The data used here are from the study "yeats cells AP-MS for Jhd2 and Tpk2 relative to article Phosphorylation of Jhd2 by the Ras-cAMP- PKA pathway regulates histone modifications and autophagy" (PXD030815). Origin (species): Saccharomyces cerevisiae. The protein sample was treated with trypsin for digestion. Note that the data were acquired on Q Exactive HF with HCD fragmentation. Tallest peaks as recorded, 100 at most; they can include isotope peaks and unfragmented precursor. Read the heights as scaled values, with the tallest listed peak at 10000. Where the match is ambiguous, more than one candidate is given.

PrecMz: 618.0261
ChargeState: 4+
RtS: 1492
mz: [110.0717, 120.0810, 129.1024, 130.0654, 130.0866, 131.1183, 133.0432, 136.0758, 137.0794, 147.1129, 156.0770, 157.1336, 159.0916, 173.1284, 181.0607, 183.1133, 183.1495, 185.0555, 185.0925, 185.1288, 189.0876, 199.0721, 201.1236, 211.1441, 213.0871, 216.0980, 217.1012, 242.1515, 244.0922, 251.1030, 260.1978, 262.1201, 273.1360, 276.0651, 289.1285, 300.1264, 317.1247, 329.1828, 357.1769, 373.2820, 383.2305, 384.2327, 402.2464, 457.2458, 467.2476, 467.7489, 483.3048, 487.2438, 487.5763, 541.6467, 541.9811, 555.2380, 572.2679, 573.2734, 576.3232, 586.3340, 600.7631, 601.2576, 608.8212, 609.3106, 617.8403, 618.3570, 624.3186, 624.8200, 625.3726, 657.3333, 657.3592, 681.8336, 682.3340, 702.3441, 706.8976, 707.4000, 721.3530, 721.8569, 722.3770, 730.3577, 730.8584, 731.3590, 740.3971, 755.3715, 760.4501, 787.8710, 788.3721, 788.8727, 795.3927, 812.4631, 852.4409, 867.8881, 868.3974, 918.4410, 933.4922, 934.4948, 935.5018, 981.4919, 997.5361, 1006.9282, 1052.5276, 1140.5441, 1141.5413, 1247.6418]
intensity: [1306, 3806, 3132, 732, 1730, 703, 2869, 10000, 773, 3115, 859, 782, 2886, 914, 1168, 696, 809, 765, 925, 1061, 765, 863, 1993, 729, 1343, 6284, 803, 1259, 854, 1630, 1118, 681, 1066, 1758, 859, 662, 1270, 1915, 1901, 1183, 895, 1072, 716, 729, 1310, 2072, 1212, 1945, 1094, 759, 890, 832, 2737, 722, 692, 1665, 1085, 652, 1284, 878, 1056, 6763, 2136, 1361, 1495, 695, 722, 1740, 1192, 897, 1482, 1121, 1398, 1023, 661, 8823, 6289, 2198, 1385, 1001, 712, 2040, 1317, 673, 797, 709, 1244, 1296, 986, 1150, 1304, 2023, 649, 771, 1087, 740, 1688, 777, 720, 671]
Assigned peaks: [(147.11, "y1"), (260.20, "y2"), (373.28, "y3"), (625.37, "y5"), (740.40, "y6"), (997.54, "y8"), (1247.64, "y10"), (624.32, "y10 2+"), (681.83, "y11 2+"), (730.36, "y12 2+"), (487.24, "y12 3+"), (787.87, "y13 2+"), (867.89, "y14 2+"), (1006.93, "y16 2+"), (216.10, "b2"), (329.18, "b3"), (457.25, "b4"), (572.27, "b5"), (129.10, "y1-H2O"), (130.09, "y1-NH3"), (722.38, "y6-H2O"), (721.35, "y12-H2O 2+"), (199.07, "b2-NH3"), (555.24, "b5-NH3"), (185.09, "internal DP-CO"), (213.09, "internal DP"), (242.15, "internal QL"), (244.09, "internal QD"), (251.10, "internal SY"), (276.07, "internal C[Carbamidomethyl]D"), (357.18, "internal LQD"), (110.07, "imm H"), (133.04, "imm C(cam)"), (136.08, "imm Y"), (137.08, "imm Y iso1"), (217.10, "b2 iso1"), (487.58, "y12 3+ iso1"), (573.27, "b5 iso1"), (624.82, "y10 2+ iso1"), (682.33, "y11 2+ iso1"), (721.86, "y12-H2O 2+ iso1"), (730.86, "y12 2+ iso1"), (731.36, "y12 2+ iso2"), (788.37, "y13 2+ iso1"), (788.87, "y13 2+ iso2"), (868.40, "y14 2+ iso1")]
Peptide candidates:
  SQLQDYC[Carbamidomethyl]DPDSYEKDHDLLK (prob. 99%)
Molecular formula: C105H157N27O40S
Calculated monoisotopic mass: 2468.0802 Da
Precursor error: -2.0 ppm
Intensity explained: 59%
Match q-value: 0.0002
Protein: Lysine--tRNA ligase, cytoplasmic (KRS1, P15180)
Peptide ends: one end was not made by the enzyme
Residues the ladder does not order: S1-Q2, S11-Y12, E13-K14, H16-D17